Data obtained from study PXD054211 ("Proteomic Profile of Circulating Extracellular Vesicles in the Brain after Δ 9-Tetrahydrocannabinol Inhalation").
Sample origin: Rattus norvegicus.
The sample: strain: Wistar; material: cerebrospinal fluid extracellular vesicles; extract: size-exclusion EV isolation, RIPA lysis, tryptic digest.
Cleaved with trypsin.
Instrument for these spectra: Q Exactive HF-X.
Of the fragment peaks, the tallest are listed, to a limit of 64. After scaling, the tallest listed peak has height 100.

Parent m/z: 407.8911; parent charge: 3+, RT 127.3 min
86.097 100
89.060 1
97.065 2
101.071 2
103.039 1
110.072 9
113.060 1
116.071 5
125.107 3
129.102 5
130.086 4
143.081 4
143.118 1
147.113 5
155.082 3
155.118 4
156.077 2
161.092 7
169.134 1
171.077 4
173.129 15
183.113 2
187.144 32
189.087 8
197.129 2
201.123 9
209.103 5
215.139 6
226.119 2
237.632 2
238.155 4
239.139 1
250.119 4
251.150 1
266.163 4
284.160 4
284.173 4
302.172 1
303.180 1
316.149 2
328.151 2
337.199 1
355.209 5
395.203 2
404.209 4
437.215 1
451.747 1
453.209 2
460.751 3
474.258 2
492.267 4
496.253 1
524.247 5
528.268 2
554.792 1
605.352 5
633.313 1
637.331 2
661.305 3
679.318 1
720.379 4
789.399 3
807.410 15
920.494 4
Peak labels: L/I immonium 86.097, H immonium 110.072, y1-H2O 129.102, y1-NH3 130.086, y1 147.113, ST-CO internal 161.092, ST-H2O internal 171.077, a2 173.129, b2-H2O 183.113, TL-CO internal 187.144, ST internal 189.087, TL-H2O internal 197.129, b2 201.123, HA internal 209.103, TL internal 215.139, LH internal 251.150, y2-H2O 266.163, b3-H2O 284.160, y2 284.173, b3 302.172, y5++ 303.180, LSD internal 316.149, y3-H2O 337.199, y3 355.209, y7-H2O++ 395.203, y7++ 404.209, DLHA internal 437.215, y8-H2O++ 451.747, SDLH internal 453.209, y8++ 460.751, y4-H2O 474.258, y4 492.267, y10++ 554.792, y5 605.352, y6 720.379, y7-H2O 789.399, y7 807.410, y8 920.494
Best candidate: LSTLSDLHAHK (high)
PTMs: none
Share of listed intensity explained: 82%
Backbone bonds with an ion: 10 of 10
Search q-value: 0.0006